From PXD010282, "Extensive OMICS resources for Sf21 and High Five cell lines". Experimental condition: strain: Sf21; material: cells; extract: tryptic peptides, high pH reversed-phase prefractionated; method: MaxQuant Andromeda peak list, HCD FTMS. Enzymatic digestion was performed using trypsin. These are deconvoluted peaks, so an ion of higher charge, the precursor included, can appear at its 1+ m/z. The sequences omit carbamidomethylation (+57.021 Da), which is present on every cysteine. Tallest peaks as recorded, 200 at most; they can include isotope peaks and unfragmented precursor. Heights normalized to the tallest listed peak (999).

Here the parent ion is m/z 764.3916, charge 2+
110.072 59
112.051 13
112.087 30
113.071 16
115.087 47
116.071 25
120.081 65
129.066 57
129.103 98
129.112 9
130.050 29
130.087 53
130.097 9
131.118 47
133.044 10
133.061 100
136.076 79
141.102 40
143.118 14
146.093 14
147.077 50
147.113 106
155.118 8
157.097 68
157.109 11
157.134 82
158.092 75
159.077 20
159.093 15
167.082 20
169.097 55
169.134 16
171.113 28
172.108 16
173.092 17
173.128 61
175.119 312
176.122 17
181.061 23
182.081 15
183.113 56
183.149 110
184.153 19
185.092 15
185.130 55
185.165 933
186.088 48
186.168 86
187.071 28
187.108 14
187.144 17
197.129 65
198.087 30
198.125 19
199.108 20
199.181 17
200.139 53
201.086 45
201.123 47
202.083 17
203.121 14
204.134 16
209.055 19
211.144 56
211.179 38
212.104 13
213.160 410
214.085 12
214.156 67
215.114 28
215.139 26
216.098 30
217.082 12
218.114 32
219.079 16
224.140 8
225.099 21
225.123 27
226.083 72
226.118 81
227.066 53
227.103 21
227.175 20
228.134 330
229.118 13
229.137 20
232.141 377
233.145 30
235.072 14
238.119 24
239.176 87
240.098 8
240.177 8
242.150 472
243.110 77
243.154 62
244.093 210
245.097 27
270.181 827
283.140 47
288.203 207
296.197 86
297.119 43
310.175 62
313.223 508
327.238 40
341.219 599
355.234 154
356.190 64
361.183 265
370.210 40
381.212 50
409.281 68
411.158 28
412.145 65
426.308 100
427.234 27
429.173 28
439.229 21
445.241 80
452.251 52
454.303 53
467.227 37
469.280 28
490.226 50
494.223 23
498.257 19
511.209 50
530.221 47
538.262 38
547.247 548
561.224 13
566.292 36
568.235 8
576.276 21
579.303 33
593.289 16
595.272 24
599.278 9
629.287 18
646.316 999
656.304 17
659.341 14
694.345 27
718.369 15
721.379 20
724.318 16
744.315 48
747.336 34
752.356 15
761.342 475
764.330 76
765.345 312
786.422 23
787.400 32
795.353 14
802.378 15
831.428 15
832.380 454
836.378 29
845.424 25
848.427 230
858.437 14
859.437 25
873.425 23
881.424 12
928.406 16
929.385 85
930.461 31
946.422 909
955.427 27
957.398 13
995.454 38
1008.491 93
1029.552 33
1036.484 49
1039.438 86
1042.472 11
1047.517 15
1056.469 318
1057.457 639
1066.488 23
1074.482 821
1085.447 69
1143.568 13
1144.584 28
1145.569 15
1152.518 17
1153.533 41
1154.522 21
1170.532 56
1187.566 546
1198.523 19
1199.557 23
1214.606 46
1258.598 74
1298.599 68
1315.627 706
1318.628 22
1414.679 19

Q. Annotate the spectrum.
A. 175.119 [y1]; 232.141 [y2]; 361.183 [y3]; 490.226 [y4]; 547.247 [y5]; 646.316 [y6]; 761.342 [y7]; 832.380 [y8]; 946.422 [y9]; 1074.482 [y10]; 1187.566 [y11]; 1258.598 [y12]; 1315.627 [y13]; 213.160 [b2]; 270.181 [b3]; 341.219 [b4]; 454.303 [b5]; 157.109 [y1-H2O]; 158.092 [y1-NH3]; 215.114 [y2-NH3]; 530.221 [y5-NH3]; 629.287 [y6-NH3]; 744.315 [y7-NH3]; 928.406 [y9-H2O]; 1056.469 [y10-H2O]; 1057.457 [y10-NH3]; 1170.532 [y11-NH3]; 1298.599 [y13-NH3]; 185.165 [a2]; 313.223 [a4]; 426.308 [a5]; 129.066 [internal GA]; 129.103 [internal VG-CO]; 157.097 [internal VG]; 157.134 [internal AI-CO]; 159.077 [internal AD-CO]; 185.130 [internal AI]; 186.088 [internal NA]; 187.071 [internal AD]; 214.156 [internal IQ-CO]; 228.134 [internal VGA]; 242.150 [internal IQ]; 243.110 [internal QN]; 356.190 [internal IQN]; 370.210 [internal GAIQ]; 429.173 [internal QNAD]; 112.087 [Imm-R-NH3]; 129.112 [Imm-R]; 176.122 [y1 isotope]; 186.168 [a2 isotope]; 229.137 [internal VGA isotope]; 233.145 [y2 isotope]; 243.154 [internal IQ isotope]

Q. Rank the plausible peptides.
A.
* LVGAIQNADVGEEGR - 99%

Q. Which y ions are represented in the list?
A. y1, y2, y3, y4, y5, y6, y7, y8, y9, y10, y11, y12 and y13.